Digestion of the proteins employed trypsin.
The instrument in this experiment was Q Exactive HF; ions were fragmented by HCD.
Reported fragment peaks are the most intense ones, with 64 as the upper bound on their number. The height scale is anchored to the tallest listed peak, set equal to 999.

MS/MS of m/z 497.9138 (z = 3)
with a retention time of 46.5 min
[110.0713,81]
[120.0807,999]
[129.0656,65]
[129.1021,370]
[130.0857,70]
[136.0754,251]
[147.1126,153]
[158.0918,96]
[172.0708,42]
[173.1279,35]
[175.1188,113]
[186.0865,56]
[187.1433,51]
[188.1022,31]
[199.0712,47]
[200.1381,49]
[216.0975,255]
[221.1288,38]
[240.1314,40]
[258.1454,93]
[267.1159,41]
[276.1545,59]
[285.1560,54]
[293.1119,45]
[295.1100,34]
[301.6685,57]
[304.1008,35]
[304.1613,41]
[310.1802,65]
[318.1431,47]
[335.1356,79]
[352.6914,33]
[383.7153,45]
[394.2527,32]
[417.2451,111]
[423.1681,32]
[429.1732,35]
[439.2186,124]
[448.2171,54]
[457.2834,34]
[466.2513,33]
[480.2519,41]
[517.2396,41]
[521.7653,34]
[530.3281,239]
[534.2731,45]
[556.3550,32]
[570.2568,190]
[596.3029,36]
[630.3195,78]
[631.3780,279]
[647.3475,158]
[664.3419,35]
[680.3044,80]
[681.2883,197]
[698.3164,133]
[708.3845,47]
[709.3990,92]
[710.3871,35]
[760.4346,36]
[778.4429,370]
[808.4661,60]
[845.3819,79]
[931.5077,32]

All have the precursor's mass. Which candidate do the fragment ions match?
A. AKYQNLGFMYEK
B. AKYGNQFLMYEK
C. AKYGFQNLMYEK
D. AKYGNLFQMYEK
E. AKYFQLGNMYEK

D: AKYGNLFQMYEK. In terms of matched b and y ions, the counts are 5 for A, 6 for B, 5 for C, 9 for D and 5 for E.

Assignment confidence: 0.99
Peak identities: y1 (147.11); y2 (276.15); y3 (439.22); y4 (570.26); y5 (698.32); y6 (845.38); b2 (200.14); b5 (534.27); b6 (647.35); y1-H2O (129.10); y1-NH3 (130.09); y2-H2O (258.15); y5-H2O (680.30); y5-NH3 (681.29); b5-NH3 (517.24); b6-NH3 (630.32); GN internal (172.07); MY-CO internal (267.12); GNL internal (285.16); YE internal (293.11); MY internal (295.11); YGN internal (335.14); QMY internal (423.17); YGNL internal (448.22); imm. F (120.08); imm. Y (136.08)
Probably mixed in: TNFTLLER (2+), giving y1 (175.12); b2 (216.10); y2 (304.16); y3 (417.25); y4 (530.33); y5 (631.38); y6 (778.44)